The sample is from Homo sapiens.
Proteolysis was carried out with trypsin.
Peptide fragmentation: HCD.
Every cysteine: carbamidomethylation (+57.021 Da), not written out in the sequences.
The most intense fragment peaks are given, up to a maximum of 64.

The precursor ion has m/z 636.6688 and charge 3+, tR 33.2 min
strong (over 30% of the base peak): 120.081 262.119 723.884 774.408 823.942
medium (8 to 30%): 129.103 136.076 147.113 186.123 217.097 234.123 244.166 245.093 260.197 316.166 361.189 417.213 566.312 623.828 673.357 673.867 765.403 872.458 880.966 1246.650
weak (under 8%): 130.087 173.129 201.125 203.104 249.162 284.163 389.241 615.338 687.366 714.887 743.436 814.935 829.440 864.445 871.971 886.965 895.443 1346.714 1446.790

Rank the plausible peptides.
FNVTTVDMTRKPEELK, 0.99

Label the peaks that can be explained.
imm. F	120.081
y1-18	129.103
y1-17	130.087
y1	147.113
int VT-28	173.129
int VT	201.125
int TT	203.104
a2	234.123
b2-17	245.093
y2	260.197
b2	262.119
b3	361.189
y3	389.241
y9^2	566.312
y5	615.338
y10^2	623.828
y11^2	673.357
y12-18^2	714.887
y12^2	723.884
y6	743.436
y13-18^2	765.403
y13^2	774.408
y14-18^2	814.935
y14^2	823.942
y15-18^2	871.971
y15^2	880.966
y10	1246.650

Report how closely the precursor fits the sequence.
The calculated m/z is 636.6680, so the error is +1.2 ppm.

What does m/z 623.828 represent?
Ion y10^2 is the peak at m/z 623.828: the last 10 residues (DMTRKPEELK), charge 2+.